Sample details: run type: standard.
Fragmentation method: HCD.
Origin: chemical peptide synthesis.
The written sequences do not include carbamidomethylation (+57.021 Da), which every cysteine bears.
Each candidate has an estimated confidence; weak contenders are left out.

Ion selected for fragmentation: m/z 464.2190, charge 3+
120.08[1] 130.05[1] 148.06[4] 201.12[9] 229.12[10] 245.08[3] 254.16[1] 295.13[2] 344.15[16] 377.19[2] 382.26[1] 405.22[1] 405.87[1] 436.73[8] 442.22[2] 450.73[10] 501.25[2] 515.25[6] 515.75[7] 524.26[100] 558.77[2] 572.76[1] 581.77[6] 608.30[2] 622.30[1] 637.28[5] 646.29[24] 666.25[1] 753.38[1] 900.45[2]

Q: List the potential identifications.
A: VEDPRKPNCFE
Est. probability: 0.99

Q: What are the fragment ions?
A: y8^2 524.26, y10^2 646.29, b3 344.15, b2 229.12, a2 201.12, y8-NH3^2 515.75, y9^2 581.77, y8-H2O^2 515.25, y10-H2O^2 637.28, y1 148.06, int ED 245.08, y2 295.13, int PRK 382.26, Imm-F 120.08, int PR 254.16, y9-H2O^2 572.76, y1-H2O 130.05, y5 666.25, b10^2 622.30, int PRKPNC 753.38